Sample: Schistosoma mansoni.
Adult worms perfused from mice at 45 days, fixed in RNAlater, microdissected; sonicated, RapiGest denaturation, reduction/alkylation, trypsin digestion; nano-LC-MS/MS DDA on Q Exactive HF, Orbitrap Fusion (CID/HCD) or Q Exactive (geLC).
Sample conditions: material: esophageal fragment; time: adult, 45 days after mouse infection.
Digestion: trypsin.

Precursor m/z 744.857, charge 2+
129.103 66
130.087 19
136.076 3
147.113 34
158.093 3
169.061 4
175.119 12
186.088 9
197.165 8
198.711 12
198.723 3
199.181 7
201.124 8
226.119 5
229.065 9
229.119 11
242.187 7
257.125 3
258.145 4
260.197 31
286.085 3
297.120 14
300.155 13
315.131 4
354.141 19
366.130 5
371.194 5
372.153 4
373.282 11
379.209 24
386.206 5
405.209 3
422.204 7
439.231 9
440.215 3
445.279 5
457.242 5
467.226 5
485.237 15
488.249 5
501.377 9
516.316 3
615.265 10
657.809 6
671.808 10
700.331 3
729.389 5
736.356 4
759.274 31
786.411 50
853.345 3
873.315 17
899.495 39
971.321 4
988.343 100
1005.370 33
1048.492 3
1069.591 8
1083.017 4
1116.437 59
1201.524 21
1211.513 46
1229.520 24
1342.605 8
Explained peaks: 147.11 (y1 +K) | 260.20 (y2 +L) | 373.28 (y3 +L) | 501.38 (y4 +K) | 229.07 (b2 +MN[-17.0265]) | 286.09 (b3 +G) | 759.27 (b7) | 873.32 (b8 +N) | 988.34 (b9 +D) | 1116.44 (b10 +K) | 1229.52 (b11 +L) | 615.27 (b11 2+) | 1342.61 (b12 +L) | 671.81 (b12 2+) | 129.10 (y1-H2O) | 130.09 (y1-NH3) | 242.19 (y2-H2O) | 971.32 (b9-NH3) | 1211.51 (b11-H2O) | 1201.52 (a11)
Candidates:
* MN[-17.0265]GSRDDNDKLLK [likely, 70%]
* anything else [unlikely, 30%]
Measured neutral mass: 1487.699 Da